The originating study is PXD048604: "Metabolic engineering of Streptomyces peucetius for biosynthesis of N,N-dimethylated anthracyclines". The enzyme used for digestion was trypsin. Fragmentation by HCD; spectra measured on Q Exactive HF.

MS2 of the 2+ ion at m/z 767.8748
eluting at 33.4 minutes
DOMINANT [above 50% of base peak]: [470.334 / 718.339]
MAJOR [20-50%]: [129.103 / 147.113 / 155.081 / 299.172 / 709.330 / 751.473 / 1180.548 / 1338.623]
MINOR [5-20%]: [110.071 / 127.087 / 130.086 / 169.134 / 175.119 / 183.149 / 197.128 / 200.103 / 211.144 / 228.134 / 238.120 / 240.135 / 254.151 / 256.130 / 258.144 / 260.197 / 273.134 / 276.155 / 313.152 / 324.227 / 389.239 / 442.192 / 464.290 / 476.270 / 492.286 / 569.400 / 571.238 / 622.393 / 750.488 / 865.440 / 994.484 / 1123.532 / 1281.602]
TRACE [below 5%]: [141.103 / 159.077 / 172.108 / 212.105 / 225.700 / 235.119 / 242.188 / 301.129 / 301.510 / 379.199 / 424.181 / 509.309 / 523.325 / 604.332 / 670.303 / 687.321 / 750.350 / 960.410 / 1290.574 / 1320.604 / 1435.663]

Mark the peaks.
int(PG-28) at 127.09, y1-18 at 129.10, y1-17 at 130.09, y1 at 147.11, int(PG) at 155.08, int(GT) at 159.08, a2 at 169.13, b2 at 197.13, int(PGT-18) at 238.12, b3 at 254.15, int(PGT) at 256.13, y2-18 at 258.14, y2 at 276.16, int(PGTG) at 313.15, y3 at 389.24, int(PGTGE) at 442.19, y4 at 476.27, int(PGTGEE) at 571.24, y5 at 604.33, b7 at 670.30, y13-18(2+) at 709.33, y13(2+) at 718.34, y7 at 865.44, y8 at 994.48, y9 at 1123.53, y10 at 1180.55, y11 at 1281.60, y12-18 at 1320.60, y12 at 1338.62, y13 at 1435.66

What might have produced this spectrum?
* VPGTGEEFNQSLEK (confidence 0.99)

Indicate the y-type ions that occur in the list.
y1, y2, y3, y4, y5, y7, y8, y9, y10, y11, y12 and y13.